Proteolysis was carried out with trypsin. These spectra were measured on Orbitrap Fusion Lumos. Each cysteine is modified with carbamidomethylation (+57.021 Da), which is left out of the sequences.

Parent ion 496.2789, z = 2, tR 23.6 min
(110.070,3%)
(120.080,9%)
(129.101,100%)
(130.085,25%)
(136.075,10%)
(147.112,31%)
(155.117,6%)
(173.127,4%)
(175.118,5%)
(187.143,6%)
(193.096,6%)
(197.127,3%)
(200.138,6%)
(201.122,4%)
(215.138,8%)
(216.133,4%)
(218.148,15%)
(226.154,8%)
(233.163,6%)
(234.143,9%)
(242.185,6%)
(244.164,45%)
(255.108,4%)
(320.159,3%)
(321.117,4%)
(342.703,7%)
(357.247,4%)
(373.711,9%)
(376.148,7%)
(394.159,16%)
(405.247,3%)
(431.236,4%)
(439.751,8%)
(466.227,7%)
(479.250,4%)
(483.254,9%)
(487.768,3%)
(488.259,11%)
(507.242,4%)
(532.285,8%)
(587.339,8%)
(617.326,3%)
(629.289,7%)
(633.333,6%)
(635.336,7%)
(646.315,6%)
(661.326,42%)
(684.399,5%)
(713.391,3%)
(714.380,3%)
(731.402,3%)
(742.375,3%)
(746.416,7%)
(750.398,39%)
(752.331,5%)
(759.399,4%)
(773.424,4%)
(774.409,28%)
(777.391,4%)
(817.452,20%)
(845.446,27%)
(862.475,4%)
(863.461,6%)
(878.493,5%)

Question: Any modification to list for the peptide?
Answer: No, nothing to report.

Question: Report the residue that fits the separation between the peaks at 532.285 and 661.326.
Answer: A gap of 129.041 fits glutamate (E), residue mass 129.043.

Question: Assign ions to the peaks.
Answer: 120.080 = imm(F); 129.101 = y1-H2O; 130.085 = y1-NH3; 147.112 = y1; 200.138 = y2-H2O; 201.122 = y2-NH3; 218.148 = y2; 233.163 = a2; 487.768 = parent-NH3 2+; 532.285 = b4; 633.333 = a5; 661.326 = b5; 713.391 = y6-H2O; 714.380 = y6-NH3; 731.402 = y6; 746.416 = a6; 774.409 = b6; 817.452 = a7; 845.446 = b7

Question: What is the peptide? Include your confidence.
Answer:
  FLRDEIAK: secure, 99%
Probable second peptide in the scan: IKYTEIPK [z=2] - 242.185 = b2; 244.164 = y2; 357.247 = y3; 405.247 = b3; 587.339 = y5; 635.336 = b5; 750.398 = y6; 878.493 = y7